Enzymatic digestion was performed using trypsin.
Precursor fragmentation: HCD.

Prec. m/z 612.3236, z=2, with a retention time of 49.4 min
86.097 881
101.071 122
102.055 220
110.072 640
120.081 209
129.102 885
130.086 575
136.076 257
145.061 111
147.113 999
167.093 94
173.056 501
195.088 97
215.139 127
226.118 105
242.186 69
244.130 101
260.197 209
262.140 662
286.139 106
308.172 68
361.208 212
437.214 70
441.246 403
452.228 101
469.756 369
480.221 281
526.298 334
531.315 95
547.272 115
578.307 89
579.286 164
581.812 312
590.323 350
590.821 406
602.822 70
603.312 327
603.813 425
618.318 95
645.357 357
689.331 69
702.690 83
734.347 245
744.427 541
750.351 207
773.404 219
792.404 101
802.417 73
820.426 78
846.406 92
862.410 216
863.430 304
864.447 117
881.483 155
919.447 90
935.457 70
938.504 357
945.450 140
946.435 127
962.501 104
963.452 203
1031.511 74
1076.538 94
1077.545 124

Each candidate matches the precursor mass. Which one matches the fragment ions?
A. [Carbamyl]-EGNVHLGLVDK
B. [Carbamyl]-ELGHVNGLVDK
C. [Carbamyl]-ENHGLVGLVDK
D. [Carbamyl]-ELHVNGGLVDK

Result: B, [Carbamyl]-ELGHVNGLVDK. Count the b and y ions that match: 10 for A, 18 for B, 10 for C and 13 for D.

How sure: 99%
Identified fragments:
- 147.113: y1+
- 262.140: y2+
- 361.208: y3+
- 531.315: y5+
- 645.357: y6+
- 744.427: y7+
- 881.483: y8+
- 441.246: y8++
- 938.504: y9+
- 469.756: y9++
- 526.298: y10++
- 173.056: b1+
- 286.139: b2+
- 480.221: b4+
- 579.286: b5+
- 750.351: b7+
- 863.430: b8+
- 962.501: b9+
- 129.102: y1-H2O+
- 130.086: y1-NH3+
- 244.130: y2-H2O+
- 846.406: b8-NH3+
- 145.061: a1+
- 452.228: a4+
- 603.312: precursor-H2O++
- 603.813: precursor-NH3++
- 167.093: int GH-CO
- 195.088: int GH
- 308.172: int LGH
- 86.097: Imm-L/I
- 102.055: Imm-E
- 110.072: Imm-H